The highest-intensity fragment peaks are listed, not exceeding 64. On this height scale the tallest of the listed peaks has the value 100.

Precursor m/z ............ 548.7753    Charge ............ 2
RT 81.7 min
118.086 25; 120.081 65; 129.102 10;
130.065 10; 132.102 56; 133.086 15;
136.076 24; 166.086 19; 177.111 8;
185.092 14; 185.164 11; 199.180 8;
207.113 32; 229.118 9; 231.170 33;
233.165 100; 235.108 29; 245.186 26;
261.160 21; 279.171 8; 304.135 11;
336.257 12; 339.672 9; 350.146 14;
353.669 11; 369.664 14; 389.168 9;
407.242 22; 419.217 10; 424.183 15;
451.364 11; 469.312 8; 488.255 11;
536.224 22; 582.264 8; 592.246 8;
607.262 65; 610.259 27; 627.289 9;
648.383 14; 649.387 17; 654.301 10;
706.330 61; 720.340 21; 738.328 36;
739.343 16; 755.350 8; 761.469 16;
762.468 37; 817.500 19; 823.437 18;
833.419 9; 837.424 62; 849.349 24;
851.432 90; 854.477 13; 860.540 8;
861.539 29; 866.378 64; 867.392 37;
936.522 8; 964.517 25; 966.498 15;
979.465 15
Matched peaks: 118.086 (y1 +V), 231.170 (y2 +L), 424.183 (b4), 610.259 (b5 +W), 738.328 (b6 +Q), 866.378 (b7 +Q), 979.465 (b8 +L), 592.246 (b5-H2O), 849.349 (b7-NH3), 185.092 (a2), 582.264 (a5)
Sequence: DPPNWQQLV, probability 99%
Mods: none; Elemental formula: C50H73N13O15; Monoisotopic mass: 1095.5349 Da; Precursor error: +1.0 ppm; Explained intensity: 18%; Bond coverage: 5 of 8; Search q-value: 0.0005; From protein: Rho guanine nucleotide exchange factor 12 (ARHGEF12, Q9NZN5); Precursor neutral mass: 1095.536 Da

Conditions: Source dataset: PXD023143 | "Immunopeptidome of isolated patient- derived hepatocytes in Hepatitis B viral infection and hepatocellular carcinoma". Organism of origin: Homo sapiens. Recorded for this sample: extract: HLA-I bound peptides (immunoprecipitation). Enzyme field: none; sample not digested. Data were collected with HCD fragmentation on Orbitrap Fusion Lumos.